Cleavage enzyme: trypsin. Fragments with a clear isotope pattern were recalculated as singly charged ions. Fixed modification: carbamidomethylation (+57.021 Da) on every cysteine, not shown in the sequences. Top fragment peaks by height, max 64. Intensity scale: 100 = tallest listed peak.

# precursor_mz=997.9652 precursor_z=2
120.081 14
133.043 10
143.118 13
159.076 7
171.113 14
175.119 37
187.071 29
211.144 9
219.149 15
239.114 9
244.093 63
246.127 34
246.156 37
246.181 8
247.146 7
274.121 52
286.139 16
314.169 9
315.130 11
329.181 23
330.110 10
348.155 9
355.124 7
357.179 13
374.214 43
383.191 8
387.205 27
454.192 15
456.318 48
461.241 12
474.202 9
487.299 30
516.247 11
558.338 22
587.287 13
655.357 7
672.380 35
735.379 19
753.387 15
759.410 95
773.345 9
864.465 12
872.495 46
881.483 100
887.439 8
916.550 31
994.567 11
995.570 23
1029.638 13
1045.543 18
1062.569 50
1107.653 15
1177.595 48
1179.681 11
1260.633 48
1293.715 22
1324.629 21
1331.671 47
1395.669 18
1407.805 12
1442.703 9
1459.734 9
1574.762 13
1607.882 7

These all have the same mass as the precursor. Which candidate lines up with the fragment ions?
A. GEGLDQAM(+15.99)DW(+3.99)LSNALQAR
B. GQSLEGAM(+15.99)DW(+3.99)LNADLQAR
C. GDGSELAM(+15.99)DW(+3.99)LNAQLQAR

A: GEGLDQAM(+15.99)DW(+3.99)LSNALQAR.

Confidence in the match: fairly high, 90%
Matched peaks: 175.119 y1, 246.156 y2, 374.214 y3, 487.299 y4, 558.338 y5, 672.380 y6, 759.410 y7, 872.495 y8, 1062.569 y9, 1177.595 y10, 1324.629 y11, 1395.669 y12, 187.071 b2, 244.093 b3, 357.179 b4, 655.357 y6-NH3, 1045.543 y9-NH3, 1260.633 y11-CH4SO, 1331.671 y12-CH4SO, 1459.734 y13-CH4SO, 1574.762 y14-CH4SO, 454.192 b5-H2O, 159.076 a2, 329.181 a4, 143.118 internal GL-CO, 171.113 internal GL, 286.139 internal GLD, 315.130 internal DQA